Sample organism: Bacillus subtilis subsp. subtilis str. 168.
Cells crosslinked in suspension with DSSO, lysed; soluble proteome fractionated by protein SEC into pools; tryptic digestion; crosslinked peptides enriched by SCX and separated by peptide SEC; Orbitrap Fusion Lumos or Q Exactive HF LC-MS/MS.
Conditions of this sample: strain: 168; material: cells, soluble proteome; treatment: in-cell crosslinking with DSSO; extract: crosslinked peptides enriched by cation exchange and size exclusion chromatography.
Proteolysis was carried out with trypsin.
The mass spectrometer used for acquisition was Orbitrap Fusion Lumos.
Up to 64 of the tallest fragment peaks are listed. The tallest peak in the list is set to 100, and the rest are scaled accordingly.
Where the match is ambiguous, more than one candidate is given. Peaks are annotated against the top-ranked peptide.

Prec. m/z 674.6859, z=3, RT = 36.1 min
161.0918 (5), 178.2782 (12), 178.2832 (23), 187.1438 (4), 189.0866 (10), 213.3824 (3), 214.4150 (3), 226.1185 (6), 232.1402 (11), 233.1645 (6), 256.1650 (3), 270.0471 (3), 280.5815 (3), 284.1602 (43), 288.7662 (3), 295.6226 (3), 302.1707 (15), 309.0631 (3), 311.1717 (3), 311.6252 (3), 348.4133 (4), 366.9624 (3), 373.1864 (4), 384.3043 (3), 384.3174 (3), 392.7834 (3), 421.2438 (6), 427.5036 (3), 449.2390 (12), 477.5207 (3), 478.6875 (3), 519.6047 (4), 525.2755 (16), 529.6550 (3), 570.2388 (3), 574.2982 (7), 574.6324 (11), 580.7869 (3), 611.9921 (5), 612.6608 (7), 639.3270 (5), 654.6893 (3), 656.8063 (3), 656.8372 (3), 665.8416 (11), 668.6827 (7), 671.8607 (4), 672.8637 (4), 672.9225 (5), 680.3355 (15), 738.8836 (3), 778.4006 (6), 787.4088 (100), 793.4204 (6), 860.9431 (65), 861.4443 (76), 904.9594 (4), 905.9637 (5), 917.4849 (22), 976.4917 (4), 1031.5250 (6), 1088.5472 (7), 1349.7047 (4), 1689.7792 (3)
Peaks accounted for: y2 +GR at 232.1402, y6 at 680.3355, y7 +I at 793.4204, y9 +HT at 1031.5250, y10 +G at 1088.5472, y13 2+ +QFI at 738.8836, y14 2+ +P at 787.4088, y15 2+ +F at 860.9431, y15 3+ at 574.2982, y16 2+ +I at 917.4849, y16 3+ at 611.9921, b2 +ST at 189.0866, b3 +I at 302.1707, b4 +F at 449.2390, b12 2+ at 671.8607, y12-H2O 2+ at 665.8416, y14-H2O 2+ at 778.4006, b3-H2O at 284.1602, a2 at 161.0918, a4 at 421.2438, precursor-H2O 3+ at 668.6827, int PQ at 226.1185, int FPQ at 373.1864, y15 3+ 13C at 574.6324, y15 2+ 13C at 861.4443
Peptide: STIFPQFIGHTIAVYDGR
Estimated confidence: 99%
PTMs: none
Formula: C94H140N24O26
Calculated mass: 2021.0371 Da
Precursor error: -0.6 ppm
Matched intensity: 73%
Cleavages seen: 9 of 17
Protein: Small ribosomal subunit protein uS19 (rpsS, P21476)
Position in protein: 38-55
Taxon: Bacillus subtilis
Residues whose order the peaks leave open: S1-T2, Q6-I8, H10-T11, A13-D16, G17-R18